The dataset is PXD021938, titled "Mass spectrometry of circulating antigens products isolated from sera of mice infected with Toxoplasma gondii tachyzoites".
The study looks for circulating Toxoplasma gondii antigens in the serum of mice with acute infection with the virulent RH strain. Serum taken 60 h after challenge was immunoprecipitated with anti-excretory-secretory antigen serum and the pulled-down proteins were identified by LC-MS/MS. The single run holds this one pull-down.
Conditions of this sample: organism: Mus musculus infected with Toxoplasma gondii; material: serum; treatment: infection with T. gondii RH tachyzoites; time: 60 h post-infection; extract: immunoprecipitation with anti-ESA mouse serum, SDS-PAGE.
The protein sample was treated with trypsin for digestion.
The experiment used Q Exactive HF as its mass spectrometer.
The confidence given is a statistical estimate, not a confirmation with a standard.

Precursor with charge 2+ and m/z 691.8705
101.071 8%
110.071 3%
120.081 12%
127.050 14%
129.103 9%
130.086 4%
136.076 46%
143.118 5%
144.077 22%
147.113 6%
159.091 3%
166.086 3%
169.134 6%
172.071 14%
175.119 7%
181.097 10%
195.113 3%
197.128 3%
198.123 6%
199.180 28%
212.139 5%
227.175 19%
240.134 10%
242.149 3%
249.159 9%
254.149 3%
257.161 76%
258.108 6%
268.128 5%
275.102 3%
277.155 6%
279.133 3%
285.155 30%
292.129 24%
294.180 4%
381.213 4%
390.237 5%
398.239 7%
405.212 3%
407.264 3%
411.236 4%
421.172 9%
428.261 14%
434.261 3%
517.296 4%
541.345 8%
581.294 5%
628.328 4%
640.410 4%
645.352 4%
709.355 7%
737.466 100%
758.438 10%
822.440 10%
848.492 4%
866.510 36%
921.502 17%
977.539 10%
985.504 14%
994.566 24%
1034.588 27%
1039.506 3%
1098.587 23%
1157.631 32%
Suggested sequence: [Carbamidomethyl]-NILYLQM[Oxidation]SSLK
Confidence in the match: moderate
Peak annotations: imm(Q) 101.071 | y1-18 129.103 | y1-17 130.086 | imm(Y) 136.076 | a1 144.077 | y1 147.113 | b1 172.071 | a2 257.161 | b2-17 268.128 | b2 285.155 | b3-17 381.213 | internal ILY 390.237 | b3 398.239 | internal YLQ 405.212 | y4 434.261 | y5-64 517.296 | y5 581.294 | y6-64 645.352 | y6 709.355 | y7-64 758.438 | y7 822.440 | y8-64 921.502 | y8 985.504 | y9-64 1034.588 | y9 1098.587